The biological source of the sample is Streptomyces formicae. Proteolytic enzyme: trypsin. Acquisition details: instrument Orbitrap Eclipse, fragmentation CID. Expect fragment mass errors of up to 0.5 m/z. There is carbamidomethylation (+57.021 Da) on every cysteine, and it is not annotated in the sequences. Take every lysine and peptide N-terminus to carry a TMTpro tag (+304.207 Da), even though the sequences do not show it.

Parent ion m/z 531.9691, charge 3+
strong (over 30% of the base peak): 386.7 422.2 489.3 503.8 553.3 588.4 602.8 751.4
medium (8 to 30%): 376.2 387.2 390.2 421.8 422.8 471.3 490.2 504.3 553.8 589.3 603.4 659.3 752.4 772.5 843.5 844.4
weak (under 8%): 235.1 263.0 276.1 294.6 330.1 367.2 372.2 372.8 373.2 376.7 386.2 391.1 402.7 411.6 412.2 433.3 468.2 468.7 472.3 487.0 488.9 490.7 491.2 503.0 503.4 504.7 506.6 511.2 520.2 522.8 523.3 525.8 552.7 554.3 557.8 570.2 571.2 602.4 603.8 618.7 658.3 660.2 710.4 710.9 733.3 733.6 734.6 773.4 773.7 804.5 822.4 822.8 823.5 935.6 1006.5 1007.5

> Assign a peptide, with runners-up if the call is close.
DAPALAYVVNTR
ID confidence: 0.99

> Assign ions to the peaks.
y2 = 276.1; y3-H2O = 372.2; y6++ = 376.2; b5++ = 386.7; y3 = 390.2; y3 isotope = 391.1; y7++ = 411.6; b6++ = 422.2; y4-H2O = 471.3; y4 = 489.3; y4 isotope = 490.2; y9++ or b7++ = 503.8; b8++ = 553.3; y5 or b3 = 588.4; b9++ = 602.8; b4 = 659.3; b4 isotope = 660.2; b11++ = 710.4; y6 = 751.4; y6 isotope = 752.4; b5 = 772.5; b5 isotope = 773.4; y7 = 822.4; b6 = 843.5; b6 isotope = 844.4; y8 = 935.6